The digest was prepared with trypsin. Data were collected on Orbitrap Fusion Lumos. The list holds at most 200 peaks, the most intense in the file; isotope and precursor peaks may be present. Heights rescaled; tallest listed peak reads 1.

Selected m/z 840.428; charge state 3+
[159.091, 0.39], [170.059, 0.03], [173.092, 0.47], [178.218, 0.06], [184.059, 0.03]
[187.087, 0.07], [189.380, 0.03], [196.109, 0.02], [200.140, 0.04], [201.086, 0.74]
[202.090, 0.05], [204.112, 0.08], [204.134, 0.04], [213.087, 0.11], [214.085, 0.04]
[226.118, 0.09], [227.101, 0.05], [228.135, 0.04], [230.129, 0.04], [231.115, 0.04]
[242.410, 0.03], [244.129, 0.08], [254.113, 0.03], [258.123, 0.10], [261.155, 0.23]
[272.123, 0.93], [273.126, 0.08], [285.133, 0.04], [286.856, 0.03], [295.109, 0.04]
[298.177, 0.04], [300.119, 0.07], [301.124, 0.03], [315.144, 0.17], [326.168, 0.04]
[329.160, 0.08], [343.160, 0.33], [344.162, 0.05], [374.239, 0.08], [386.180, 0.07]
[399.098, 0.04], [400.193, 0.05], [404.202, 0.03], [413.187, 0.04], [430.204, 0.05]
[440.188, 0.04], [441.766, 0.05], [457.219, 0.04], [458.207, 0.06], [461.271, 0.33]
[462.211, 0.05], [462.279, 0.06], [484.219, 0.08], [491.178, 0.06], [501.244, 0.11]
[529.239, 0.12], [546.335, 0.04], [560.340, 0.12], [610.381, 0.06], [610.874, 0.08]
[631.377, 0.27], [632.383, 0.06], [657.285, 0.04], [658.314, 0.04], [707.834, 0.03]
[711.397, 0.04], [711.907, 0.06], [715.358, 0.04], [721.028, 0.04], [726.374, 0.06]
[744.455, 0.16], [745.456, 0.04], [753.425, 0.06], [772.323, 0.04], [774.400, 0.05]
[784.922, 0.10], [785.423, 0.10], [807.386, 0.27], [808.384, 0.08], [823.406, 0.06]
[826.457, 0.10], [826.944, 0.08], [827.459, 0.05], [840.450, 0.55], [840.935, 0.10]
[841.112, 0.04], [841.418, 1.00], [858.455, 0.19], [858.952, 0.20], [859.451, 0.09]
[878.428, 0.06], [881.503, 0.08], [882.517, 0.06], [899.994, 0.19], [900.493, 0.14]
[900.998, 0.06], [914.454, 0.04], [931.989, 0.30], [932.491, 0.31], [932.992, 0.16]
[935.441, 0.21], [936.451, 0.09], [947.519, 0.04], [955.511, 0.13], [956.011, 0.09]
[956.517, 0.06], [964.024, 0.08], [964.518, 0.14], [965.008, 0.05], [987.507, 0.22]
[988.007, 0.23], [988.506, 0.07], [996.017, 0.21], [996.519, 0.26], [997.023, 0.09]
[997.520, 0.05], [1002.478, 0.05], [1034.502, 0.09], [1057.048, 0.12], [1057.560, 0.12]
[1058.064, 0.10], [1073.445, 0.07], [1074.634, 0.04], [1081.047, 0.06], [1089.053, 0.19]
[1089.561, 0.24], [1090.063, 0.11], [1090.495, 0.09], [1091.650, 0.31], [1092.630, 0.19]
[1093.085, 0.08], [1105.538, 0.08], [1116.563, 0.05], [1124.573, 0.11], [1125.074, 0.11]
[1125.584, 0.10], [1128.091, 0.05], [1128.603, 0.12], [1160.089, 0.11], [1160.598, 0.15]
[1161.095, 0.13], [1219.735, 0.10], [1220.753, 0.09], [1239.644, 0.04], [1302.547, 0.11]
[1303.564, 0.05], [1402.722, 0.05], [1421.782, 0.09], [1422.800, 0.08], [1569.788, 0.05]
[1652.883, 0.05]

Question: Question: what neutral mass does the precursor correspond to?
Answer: From (m/z − 1.00728) × 3 we get 2518.262 Da.

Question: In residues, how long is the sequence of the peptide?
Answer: The peptide is 22 residues long.

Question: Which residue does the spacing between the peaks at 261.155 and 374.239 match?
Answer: For a gap of 113.084, the match is leucine or isoleucine (L/I), with residue mass 113.084.

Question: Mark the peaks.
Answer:
y2 +NK 261.155
y3 +L 374.239
y4 +S 461.271
y5 +V 560.340
y6 +A 631.377
y7 +L 744.455
y8 +H 881.503
y10 +PL 1091.650
y10^2+ 546.335
y11 +K 1219.735
y11^2+ 610.381
y13 +SD 1421.782
y13^2+ 711.397
y14^2+ +M(+15.99) 784.922
y15^2+ +F 858.455
y16^2+ +F 931.989
y17^2+ +Q 996.017
y18^2+ +W 1089.053
y19^2+ +A 1124.573
y20^2+ +A 1160.089
b2 +AE 201.086
b3 +A 272.123
b4 +A 343.160
b5 +W 529.239
b6 +Q 657.285
y10-NH3 1074.634
y15-CH4SO^2+ 826.457
y16-CH4SO^2+ 899.994
y17-CH4SO^2+ 964.024
y17-NH3^2+ 987.507
y20-CH4SO^2+ 1128.091
b3-H2O 254.113
a2 173.092
a3 244.129
a5 501.244
internal LN-CO 200.140
internal LN 228.135
internal AW-CO 230.129
internal AW 258.123
internal FM(+15.99) 295.109
internal WQ 315.144
internal AAW 329.160
internal AWQ 386.180
internal AAWQ 457.219
internal WQF 462.211
W immonium 159.091
b2 iso1 202.090
b3 iso1 273.126
b4 iso1 344.162
y6 iso1 632.383
y7 iso1 745.456
y14^2+ iso1 785.423
y15^2+ iso1 858.952
y15^2+ iso2 859.451
y16-CH4SO^2+ iso1 900.493
y16-CH4SO^2+ iso2 900.998
y16^2+ iso1 932.491
y16^2+ iso2 932.992
y17-CH4SO^2+ iso1 964.518
y17-NH3^2+ iso1 988.007
y17-NH3^2+ iso2 988.506
y17^2+ iso1 996.519
y17^2+ iso2 997.023
y17^2+ iso3 997.520
y18^2+ iso1 1089.561
y18^2+ iso2 1090.063
y19^2+ iso1 1125.074
y19^2+ iso2 1125.584
y20-CH4SO^2+ iso1 1128.603
y20^2+ iso1 1160.598
y20^2+ iso2 1161.095

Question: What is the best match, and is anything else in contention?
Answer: AEAAWQFFM(+15.99)SDKPLHLAVSLNK
Est. probability: 99%
Next best: none

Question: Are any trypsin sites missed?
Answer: No missed cleavages.